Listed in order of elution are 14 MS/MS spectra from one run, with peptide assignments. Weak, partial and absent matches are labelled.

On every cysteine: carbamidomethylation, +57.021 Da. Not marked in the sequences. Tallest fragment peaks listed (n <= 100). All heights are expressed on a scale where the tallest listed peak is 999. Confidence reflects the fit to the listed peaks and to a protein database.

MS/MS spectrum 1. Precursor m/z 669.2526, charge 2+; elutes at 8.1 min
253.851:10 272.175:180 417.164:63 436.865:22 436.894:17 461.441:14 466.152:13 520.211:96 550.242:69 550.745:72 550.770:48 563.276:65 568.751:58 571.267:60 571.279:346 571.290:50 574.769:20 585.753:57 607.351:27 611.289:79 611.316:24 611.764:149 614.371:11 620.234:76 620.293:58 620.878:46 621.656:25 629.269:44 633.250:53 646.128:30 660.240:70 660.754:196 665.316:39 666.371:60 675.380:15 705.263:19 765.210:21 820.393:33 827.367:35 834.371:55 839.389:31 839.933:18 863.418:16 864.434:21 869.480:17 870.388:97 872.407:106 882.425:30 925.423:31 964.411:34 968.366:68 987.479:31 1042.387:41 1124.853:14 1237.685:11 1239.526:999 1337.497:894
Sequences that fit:
1) S[+79.9663]AHTVEHGS[+79.9663]PR: fairly confident
Peak assignments: y(2) = 272.175, y(9)++ = 550.242, y(9)++ iso1 = 550.745, y(10)++ = 585.753, y(5) = 633.250, prec-H2O++ = 660.240, prec-NH3++ = 660.754, b(6) = 705.263, y(8)-H3PO4 = 864.434, b(9)-H3PO4 = 968.366

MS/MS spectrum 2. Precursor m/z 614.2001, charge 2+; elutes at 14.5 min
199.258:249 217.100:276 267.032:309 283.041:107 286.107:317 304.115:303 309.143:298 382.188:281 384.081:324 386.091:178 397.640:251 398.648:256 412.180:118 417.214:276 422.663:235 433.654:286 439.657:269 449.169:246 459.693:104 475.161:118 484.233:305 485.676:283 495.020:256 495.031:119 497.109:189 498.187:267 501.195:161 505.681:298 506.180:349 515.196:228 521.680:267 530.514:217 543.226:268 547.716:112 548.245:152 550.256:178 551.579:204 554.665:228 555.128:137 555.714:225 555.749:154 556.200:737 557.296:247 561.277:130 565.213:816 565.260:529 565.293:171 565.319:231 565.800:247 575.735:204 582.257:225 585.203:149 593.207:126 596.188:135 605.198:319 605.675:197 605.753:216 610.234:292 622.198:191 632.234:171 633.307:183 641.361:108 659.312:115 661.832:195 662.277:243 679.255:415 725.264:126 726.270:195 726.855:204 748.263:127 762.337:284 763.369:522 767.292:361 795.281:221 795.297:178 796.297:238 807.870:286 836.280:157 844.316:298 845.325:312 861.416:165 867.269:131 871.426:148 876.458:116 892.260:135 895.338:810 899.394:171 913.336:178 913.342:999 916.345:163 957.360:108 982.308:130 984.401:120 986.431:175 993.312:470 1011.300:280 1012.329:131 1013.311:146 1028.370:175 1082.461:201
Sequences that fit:
1) TDS[+79.9663]PDMHEDT: tentative
2) T[+79.9663]DSPDMHEDT: doubtful
Positional isomers that this scan does not fully resolve.
Peak assignments under the best match: b(3)-H3PO4 = 286.107, b(3) = 384.081, y(7)++ = 422.663, b(5)-H3PO4 = 498.187, y(4) = 501.195, b(9)-H3PO4++ = 505.681, b(9)-H3PO4++ iso1 = 506.180, b(9)++ = 554.665, prec-H3PO4++ = 565.213, prec-H2O++ = 605.198, prec-NH3++ = 605.675, PDMHE internal = 610.234, y(5) = 632.234, y(7) = 844.316, y(7) iso1 = 845.325, b(8)-H3PO4 = 895.338, y(8)-H3PO4 = 913.336, b(8) = 993.312, y(8) = 1011.300, y(9)-H3PO4 = 1028.370

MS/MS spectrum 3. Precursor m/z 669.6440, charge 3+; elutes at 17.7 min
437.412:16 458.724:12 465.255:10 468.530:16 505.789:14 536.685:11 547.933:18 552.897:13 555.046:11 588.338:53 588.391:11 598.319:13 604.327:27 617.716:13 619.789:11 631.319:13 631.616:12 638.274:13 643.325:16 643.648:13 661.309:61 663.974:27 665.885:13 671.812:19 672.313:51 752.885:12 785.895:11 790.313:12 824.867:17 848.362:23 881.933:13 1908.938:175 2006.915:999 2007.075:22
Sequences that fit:
1) RVS[+79.9663]LEPHQGPGT[+79.9663]PESKK: fairly confident
Peak assignments: b(8)-H3PO4++ = 465.255, y(5) = 588.338, b(11)++ = 619.789, b(12)-H3PO4++ = 661.309, prec-NH3+++ = 663.974, y(12)++ = 671.812, b(16)-H3PO4++ = 881.933, prec = 2006.915

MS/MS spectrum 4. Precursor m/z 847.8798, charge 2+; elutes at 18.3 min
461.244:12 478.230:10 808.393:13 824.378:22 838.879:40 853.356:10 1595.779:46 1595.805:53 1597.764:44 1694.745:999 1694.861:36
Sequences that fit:
1) YRSS[+79.9663]PTVYNSPTDK: tentative
2) YRS[+79.9663]SPTVYNSPTDK: doubtful
Positional isomers that this scan does not fully resolve.
Peak assignments under the best match: y(7) = 824.378, prec-H2O++ = 838.879, b(7)-H2O = 853.356, prec = 1694.745

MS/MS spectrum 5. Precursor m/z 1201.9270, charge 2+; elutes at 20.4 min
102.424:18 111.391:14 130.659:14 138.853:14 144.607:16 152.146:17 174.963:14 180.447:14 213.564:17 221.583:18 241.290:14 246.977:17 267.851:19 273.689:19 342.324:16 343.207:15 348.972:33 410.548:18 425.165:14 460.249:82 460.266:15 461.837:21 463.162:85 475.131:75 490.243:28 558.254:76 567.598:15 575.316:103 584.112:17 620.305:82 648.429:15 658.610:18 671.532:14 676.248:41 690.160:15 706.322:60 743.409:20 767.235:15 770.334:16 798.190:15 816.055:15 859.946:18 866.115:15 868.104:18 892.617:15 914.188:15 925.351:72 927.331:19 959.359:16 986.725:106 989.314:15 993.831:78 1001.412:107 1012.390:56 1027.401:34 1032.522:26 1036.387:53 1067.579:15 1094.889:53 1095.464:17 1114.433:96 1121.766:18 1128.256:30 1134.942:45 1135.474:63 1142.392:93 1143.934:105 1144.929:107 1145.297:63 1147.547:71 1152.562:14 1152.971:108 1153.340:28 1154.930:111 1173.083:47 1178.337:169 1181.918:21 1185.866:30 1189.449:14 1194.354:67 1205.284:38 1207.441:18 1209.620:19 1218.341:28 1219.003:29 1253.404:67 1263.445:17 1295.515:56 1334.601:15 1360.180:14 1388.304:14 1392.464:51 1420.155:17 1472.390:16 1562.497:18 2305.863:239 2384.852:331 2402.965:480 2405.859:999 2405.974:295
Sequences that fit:
1) ESSITSCCSTSS[+79.9663]CDADDEGVR: doubtful
2) ESSITSCCSTS[+79.9663]SCDADDEGVR: doubtful
3) ESSITSCCST[+79.9663]SSCDADDEGVR: doubtful
4) ESSITSCCS[+79.9663]TSSCDADDEGVR: doubtful
Positional isomers that this scan does not fully resolve.
Peak assignments under the best match: y(4) = 460.249, y(5)-NH3 = 558.254, b(8) = 925.351, y(17)++ = 993.831, b(9) = 1012.390, y(9) = 1036.387

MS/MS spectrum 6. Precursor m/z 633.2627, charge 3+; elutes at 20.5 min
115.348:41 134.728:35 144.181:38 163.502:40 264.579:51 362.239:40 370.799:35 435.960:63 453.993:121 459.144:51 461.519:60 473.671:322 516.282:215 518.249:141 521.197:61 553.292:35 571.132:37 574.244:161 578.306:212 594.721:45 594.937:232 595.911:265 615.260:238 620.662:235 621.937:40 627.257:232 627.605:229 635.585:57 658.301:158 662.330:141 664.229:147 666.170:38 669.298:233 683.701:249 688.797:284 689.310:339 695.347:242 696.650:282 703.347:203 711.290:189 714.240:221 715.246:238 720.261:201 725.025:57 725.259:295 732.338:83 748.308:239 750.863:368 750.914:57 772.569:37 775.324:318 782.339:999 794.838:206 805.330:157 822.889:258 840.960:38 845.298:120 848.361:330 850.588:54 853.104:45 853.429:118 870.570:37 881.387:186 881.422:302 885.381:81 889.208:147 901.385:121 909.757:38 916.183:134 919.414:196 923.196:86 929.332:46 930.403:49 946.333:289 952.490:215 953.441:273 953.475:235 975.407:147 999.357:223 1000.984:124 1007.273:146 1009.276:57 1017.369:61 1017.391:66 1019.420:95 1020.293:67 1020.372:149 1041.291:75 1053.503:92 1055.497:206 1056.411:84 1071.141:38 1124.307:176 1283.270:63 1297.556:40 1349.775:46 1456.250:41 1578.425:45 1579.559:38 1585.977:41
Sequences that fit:
1) AHLGSSDNVATMS[+79.9663]NEER: fairly confident
Peak assignments: y(7)++ = 473.671, b(11)-H2O++ = 518.249, prec-H2O+++ = 627.257, y(13)-H3PO4++ = 711.290, y(5) = 714.240, b(8) = 782.339, y(6) = 845.298, y(7)-H3PO4 = 848.361, b(9) = 881.422, y(7) = 946.333, y(8)-H2O = 999.357, y(8) = 1017.369, b(11) = 1053.503

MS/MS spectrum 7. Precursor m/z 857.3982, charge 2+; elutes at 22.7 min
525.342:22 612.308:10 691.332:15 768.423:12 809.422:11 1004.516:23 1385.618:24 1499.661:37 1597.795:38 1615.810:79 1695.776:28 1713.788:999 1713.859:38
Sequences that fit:
1) TLNAET[+79.9663]PKSS[+79.9663]PLPAK: leaning
2) TLNAET[+79.9663]PKS[+79.9663]SPLPAK: doubtful
Positional isomers that this scan does not fully resolve.
Peak assignments under the best match: y(5) = 525.342, b(6)-H3PO4 = 612.308, y(9) = 1004.516, y(12) = 1385.618, y(13) = 1499.661, prec = 1713.788

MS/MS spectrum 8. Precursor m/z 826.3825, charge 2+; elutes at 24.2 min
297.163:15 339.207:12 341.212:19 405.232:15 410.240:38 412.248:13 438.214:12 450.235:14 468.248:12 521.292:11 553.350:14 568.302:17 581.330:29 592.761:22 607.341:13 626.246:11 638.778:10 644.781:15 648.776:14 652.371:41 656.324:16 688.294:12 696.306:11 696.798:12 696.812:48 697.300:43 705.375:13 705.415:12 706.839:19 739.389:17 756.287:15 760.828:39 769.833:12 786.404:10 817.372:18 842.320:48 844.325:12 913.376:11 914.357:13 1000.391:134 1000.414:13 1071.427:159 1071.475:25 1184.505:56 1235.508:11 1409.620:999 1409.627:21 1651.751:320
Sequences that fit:
1) LEPQIASASEY[+79.9663]AHR: confident
Peak assignments: PQIA internal = 410.240, b(4)-H2O = 450.235, b(4) = 468.248, b(5) = 581.330, y(10)++ = 592.761, y(4) = 626.246, b(6) = 652.371, y(12)-H2O++ = 696.306, y(12)-NH3++ = 696.798, b(7) = 739.389, y(13)-H2O++ = 760.828, y(13)++ = 769.833, prec-H2O++ = 817.372, y(6) = 842.320, y(8) = 1000.391, y(9) = 1071.427, y(10) = 1184.505, y(12) = 1409.620, prec = 1651.751

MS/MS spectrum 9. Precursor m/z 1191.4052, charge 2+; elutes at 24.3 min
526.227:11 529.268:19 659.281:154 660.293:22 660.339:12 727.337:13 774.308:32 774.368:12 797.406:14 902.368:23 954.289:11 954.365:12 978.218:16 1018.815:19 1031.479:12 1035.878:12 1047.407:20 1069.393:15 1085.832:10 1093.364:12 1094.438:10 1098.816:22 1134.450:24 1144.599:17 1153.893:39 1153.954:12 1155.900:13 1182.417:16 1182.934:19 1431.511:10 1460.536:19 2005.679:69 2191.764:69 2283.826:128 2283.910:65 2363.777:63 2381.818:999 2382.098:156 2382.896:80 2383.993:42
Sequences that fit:
1) RVSADS[+79.9663]EEDS[+79.9663]DEQDPGQWDG: fairly confident
2) RVS[+79.9663]ADSEEDS[+79.9663]DEQDPGQWDG: doubtful
Positional isomers that this scan does not fully resolve.
Peak assignments under the best match: b(5) = 529.268, y(6) = 659.281, b(7)-H3PO4 = 727.337, y(7) = 774.308, y(8) = 902.368, b(8) = 954.365, b(18)-H3PO4++ = 1047.407, b(9) = 1069.393, b(19)++ = 1153.893, prec-H2O++ = 1182.417, b(17) = 2005.679, b(18) = 2191.764, prec = 2381.818

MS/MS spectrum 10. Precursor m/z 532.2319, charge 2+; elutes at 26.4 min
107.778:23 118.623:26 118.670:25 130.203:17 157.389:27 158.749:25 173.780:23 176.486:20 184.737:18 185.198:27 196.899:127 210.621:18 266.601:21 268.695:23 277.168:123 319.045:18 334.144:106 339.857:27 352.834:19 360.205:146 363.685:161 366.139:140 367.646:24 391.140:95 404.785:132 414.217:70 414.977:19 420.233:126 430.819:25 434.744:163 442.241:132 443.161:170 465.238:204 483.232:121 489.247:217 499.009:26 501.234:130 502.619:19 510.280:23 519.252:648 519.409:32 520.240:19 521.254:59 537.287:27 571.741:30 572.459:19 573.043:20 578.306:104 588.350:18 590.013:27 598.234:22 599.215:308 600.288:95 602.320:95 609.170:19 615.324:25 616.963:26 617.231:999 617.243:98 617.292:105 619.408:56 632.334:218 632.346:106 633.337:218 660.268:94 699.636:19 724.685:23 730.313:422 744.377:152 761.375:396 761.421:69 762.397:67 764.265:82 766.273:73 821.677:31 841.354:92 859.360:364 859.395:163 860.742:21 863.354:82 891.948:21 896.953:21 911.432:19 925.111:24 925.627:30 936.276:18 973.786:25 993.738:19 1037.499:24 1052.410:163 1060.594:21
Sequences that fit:
1) GFELSSS[+79.9663]TR: tentative
2) GFELSSST[+79.9663]R: doubtful
3) GFELSS[+79.9663]STR: doubtful
4) GFELS[+79.9663]SSTR: doubtful
Positional isomers that this scan does not fully resolve.
Peak assignments under the best match: b(3) = 334.144, y(3) = 443.161, prec-H3PO4++ = 483.232, y(5)-H3PO4 = 519.252, y(5)-H2O = 599.215, y(5) = 617.231, y(6)-H3PO4 = 632.334, y(6) = 730.313, y(7)-H3PO4 = 761.375, y(7)-H2O = 841.354, y(7) = 859.360

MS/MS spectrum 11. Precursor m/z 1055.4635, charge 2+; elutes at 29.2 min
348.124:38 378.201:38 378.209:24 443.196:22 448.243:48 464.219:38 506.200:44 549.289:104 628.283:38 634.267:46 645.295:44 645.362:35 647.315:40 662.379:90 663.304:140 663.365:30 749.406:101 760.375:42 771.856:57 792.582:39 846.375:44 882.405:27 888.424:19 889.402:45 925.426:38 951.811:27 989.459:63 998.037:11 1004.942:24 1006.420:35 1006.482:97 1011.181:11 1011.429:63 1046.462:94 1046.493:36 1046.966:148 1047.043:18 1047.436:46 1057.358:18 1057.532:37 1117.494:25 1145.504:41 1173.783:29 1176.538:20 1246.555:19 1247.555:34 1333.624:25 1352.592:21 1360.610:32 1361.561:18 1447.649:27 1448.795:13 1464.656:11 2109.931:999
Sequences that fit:
1) TTMESISNTS[+79.9663]TQSLTAETK: leaning
2) TTMESISNTST[+79.9663]QSLTAETK: doubtful
Positional isomers that this scan does not fully resolve.
Peak assignments under the best match: MES internal = 348.124, y(4) = 448.243, y(5) = 549.289, b(6)-H2O = 645.295, y(6) = 662.379, b(6) = 663.304, y(7) = 749.406, y(14)-H2O++ = 771.856, b(8)-H2O = 846.375, y(18)++ = 1004.942, prec-H3PO4++ = 1006.482, prec-H2O++ = 1046.462, prec-NH3++ = 1046.966, y(10) = 1145.504, y(11) = 1246.555, y(12) = 1360.610, y(13) = 1447.649, prec = 2109.931

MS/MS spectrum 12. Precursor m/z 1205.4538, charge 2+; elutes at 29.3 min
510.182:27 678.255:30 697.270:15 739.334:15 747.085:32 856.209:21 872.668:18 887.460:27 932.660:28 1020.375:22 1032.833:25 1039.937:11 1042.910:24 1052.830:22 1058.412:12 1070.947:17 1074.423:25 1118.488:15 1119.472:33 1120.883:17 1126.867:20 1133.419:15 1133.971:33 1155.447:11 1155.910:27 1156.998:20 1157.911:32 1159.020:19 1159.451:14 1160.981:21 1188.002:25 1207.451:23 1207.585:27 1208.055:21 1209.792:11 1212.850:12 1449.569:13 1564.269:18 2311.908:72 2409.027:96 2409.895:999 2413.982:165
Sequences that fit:
1) GSDYSWSYQT[+79.9663]PPSS[+79.9663]PSSSSSR: doubtful
2) GSDYSWSYQT[+79.9663]PPSSPSSSS[+79.9663]SR: doubtful
3) GSDYSWSYQT[+79.9663]PPSSPSSSSS[+79.9663]R: doubtful
4) GSDYSWSYQT[+79.9663]PPSSPSSS[+79.9663]SSR: doubtful
Positional isomers that this scan does not fully resolve.
Peak assignments under the best match: b(5) = 510.182, b(6)-H2O = 678.255, y(10) = 1058.412, b(9) = 1074.423, y(19)++ = 1133.419, prec = 2409.895

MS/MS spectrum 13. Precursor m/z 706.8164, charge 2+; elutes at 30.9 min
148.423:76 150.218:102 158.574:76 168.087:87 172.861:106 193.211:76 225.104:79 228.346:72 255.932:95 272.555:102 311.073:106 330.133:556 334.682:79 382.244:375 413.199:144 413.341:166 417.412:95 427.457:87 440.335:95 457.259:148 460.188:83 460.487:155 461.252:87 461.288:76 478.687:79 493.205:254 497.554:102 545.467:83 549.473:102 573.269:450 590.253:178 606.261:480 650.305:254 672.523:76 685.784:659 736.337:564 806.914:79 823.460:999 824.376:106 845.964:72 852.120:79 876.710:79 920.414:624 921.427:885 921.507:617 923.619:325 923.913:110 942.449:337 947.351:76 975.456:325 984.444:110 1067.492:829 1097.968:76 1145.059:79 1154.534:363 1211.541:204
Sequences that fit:
1) NSGSFPSPSIS[+79.9663]PR: fairly confident
2) NSGSFPSPS[+79.9663]ISPR: doubtful
Positional isomers that this scan does not fully resolve.
Peak assignments under the best match: b(5) = 493.205, b(6) = 590.253, y(6) = 736.337, y(8) = 920.414, y(9) = 1067.492, y(10) = 1154.534, y(11) = 1211.541

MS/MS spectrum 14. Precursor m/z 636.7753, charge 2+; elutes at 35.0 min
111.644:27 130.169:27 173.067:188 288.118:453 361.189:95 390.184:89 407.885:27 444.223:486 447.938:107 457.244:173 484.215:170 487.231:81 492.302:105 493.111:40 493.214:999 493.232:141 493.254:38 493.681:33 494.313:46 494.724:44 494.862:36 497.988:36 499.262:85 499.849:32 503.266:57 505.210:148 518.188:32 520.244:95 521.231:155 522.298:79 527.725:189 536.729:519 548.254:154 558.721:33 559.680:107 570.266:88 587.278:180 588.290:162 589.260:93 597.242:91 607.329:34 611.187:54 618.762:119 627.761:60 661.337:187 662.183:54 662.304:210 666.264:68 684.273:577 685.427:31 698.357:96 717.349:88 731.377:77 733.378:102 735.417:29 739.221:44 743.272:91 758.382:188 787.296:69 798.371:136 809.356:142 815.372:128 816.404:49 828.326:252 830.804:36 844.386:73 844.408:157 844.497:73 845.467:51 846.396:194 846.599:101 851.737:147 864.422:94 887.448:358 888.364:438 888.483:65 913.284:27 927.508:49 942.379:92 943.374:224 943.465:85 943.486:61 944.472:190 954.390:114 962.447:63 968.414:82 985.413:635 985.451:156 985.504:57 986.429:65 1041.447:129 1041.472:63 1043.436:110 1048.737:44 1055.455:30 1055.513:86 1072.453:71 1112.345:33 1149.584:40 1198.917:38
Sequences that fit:
1) EASPGFSWS[+79.9663]PK: fairly confident
Peak assignments: b(3) = 288.118, y(8)-H3PO4++ = 444.223, y(8)++ = 493.214, y(4)-H3PO4 = 499.262, y(9)-H2O++ = 527.725, y(9)++ = 536.729, b(6) = 589.260, y(4) = 597.242, prec-H2O++ = 627.761, y(5)-H2O = 666.264, y(5) = 684.273, y(8)-H3PO4 = 887.448, y(7) = 888.364, y(8) = 985.413, y(9) = 1072.453

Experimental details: Sampled organism(s): Homo sapiens. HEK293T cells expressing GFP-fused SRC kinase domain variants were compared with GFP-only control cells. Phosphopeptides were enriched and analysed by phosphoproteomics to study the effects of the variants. Experimental condition: strain: HEK293T; material: cell lysate; extract: TiO2 phosphopeptide enrichment. Proteolytic enzyme: trypsin.